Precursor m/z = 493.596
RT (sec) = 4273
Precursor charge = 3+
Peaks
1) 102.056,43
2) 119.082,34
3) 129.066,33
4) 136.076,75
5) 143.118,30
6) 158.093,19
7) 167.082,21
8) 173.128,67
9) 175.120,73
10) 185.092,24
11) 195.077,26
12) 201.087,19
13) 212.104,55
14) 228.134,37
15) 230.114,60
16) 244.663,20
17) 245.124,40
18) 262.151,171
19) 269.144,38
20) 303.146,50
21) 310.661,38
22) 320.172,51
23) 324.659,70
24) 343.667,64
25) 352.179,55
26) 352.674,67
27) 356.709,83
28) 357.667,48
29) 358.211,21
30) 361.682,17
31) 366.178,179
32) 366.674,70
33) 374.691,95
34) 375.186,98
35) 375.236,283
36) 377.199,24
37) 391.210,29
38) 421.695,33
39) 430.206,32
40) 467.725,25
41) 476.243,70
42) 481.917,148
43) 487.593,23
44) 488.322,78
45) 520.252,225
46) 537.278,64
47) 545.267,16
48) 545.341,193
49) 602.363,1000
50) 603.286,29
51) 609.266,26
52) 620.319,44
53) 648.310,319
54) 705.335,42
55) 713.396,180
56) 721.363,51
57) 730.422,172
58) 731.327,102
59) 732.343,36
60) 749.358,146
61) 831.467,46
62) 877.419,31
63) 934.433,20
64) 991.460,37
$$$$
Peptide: YRAEQTQGGLISR
Confidence: 0.99
Modifications: none
Formula: C62H103N21O21
Calculated mass: 1477.7637 Da
Bond coverage: 11 of 12
Annotated peaks: 102.06 imm. E | 136.08 imm. Y | 158.09 y1-17 | 175.12 y1 | 201.09 AE internal | 212.10 QT-18 internal | 228.13 GGL internal | 230.11 QT internal | 244.66 y4^2 | 245.12 y2-17 | 262.15 y2 | 303.15 b2-17 | 320.17 b2 | 324.66 b5^2 | 356.71 y7-18^2 | 358.21 y3-17 | 366.18 b6-18^2 | 366.67 b6-17^2 | 375.19 b6^2 | 375.24 y3 | 391.21 b3 | 430.21 b7-18^2 | 467.73 b8^2 | 487.59 precursor-18^3 | 488.32 y4 | 520.25 b4 | 545.34 y5 | 602.36 y6 | 620.32 a5 | 648.31 b5 | 713.40 y7-17 | 721.36 a6 | 730.42 y7 | 749.36 b6 | 831.47 y8 | 877.42 b7 | 934.43 b8 | 991.46 b9

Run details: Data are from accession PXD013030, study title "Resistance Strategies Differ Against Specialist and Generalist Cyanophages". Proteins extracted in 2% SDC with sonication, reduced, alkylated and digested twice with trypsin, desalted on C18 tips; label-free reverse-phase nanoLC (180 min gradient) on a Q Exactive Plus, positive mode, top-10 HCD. Recorded for this sample: organism: Synechococcus; treatment: cyanophage infection. Enzyme used for proteolysis: trypsin. The technique used to fragment the peptides was HCD.